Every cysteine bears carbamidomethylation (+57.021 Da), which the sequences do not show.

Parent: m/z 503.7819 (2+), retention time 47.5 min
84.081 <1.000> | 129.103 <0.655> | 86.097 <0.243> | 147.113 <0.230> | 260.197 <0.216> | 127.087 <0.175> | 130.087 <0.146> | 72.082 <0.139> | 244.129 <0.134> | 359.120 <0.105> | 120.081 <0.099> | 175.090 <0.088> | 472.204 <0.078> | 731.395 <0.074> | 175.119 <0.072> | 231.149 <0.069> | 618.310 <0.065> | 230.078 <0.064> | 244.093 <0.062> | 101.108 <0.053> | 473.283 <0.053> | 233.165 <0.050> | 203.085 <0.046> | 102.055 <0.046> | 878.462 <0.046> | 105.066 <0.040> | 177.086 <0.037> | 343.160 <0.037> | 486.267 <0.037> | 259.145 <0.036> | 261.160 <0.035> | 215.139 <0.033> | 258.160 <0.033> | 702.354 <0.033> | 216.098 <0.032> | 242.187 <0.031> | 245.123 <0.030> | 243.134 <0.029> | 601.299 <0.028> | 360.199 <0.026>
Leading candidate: KFIDNELK
Est. probability: 99%
PTMs: none; Intensity explained: 75%; Cleavages seen: 5 of 7; Neutral mass: 1005.549 Da; Order not fixed by the main ion series: D4-E6
Annotated peaks:
immonium K-NH3: 84.081
immonium L/I: 86.097
a1: 101.108
immonium E: 102.055
immonium F: 120.081
y1-H2O: 129.103
y1-NH3: 130.087
y1: 147.113
y2-H2O: 242.187
b4-NH3++: 244.129
b2-H2O: 258.160
b2-NH3: 259.145
y2: 260.197
IDN internal: 343.160
DNE internal: 359.120
IDNE internal: 472.204
b4-H2O: 486.267
b5-NH3: 601.299
y5: 618.310
y6: 731.395
y7: 878.462

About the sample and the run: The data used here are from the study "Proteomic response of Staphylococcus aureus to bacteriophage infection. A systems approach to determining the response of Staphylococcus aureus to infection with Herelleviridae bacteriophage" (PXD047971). Sample from Staphylococcus aureus. Sample details: strain: SA191REV (sequence type 239); material: cells; medium: LB. Proteolysis: trypsin. The instrument in this experiment was Q Exactive HF.